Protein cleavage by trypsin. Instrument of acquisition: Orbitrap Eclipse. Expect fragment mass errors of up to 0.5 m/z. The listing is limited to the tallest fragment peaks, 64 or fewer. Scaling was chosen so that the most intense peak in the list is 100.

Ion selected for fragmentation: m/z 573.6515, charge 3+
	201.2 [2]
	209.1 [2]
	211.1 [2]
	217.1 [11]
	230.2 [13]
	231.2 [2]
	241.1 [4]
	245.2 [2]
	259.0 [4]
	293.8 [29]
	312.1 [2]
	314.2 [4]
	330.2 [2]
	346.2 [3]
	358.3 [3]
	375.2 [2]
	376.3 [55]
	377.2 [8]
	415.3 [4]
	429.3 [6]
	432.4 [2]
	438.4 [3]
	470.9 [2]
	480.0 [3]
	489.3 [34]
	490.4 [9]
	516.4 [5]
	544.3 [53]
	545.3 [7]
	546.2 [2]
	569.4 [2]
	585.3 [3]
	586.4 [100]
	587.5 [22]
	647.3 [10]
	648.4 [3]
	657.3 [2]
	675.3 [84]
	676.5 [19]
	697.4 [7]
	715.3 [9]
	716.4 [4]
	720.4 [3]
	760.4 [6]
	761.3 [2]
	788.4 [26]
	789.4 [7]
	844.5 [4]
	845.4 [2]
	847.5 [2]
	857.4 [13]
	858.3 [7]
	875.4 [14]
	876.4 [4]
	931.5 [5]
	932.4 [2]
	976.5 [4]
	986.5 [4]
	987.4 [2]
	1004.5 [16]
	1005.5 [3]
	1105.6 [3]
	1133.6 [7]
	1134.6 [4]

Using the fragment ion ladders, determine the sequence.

Neutral mass 1717.933 Da (precursor m/z 573.6515, 3+).

y ladder (C-terminus first), start = water + proton (19.018):
y1 376.3: +357.3 = K(+229.16)
y2 489.3: +113.0 = L/I
y3 586.4: +97.1 = P
y4 715.3: +128.9 = E
y5 844.5: +129.2 = E
y6 931.5: +87.0 = S
Intact peptide (MH+) less the final y ion: 787.4 = a gap of unknown composition

For the b series, read from the N-terminus and start from a proton (1.007):
b 415.3: +414.3 = a gap that may be A + N, or G + Q, after taking off the terminal +229.16 (this step gives no order)
b 544.3: +129.0 = E
b 675.3: +131.0 = M
b 788.4: +113.1 = L/I
b 875.4: +87.0 = S
b 1004.5: +129.1 = E
b 1133.6: +129.1 = E
Difference between MH+ less water and the last b ion: 567.3 = a gap of unknown composition

These singly charged ions give only part of the sequence: [414.3 Da]EMLSEEPLK[TMT6plex]. Read L as L or I.

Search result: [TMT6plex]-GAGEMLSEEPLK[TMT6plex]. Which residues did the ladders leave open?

Gap 414.3 -> [TMT6plex]-GAG (414.243)
The peptide's calculated mass is 1717.933 Da.

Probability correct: 99%
Marked peaks:
ion	m/z
y1	376.3
y2	489.3
y2(2+)	245.2
y3	586.4
y3(2+)	293.8
y4	715.3
y5	844.5
y6	931.5
b3	415.3
b4	544.3
b5	675.3
b6	788.4
b7	875.4
b7(2+)	438.4
b8	1004.5
b9	1133.6
y3-NH3	569.4
y4-H2O	697.4
b5-H2O	657.3
b7-H2O	857.4
b7-H2O(2+)	429.3
b8-H2O	986.5
a2	330.2
a5	647.3
y1+i	377.2
y2+i	490.4
b4+i	545.3
y3+i	587.5
b5+i	676.5
y4+i	716.4
b6+i	789.4
y5+i	845.4
b7-H2O+i	858.3
b7+i	876.4
y6+i	932.4
b8-H2O+i	987.4
b8+i	1005.5
b9+i	1134.6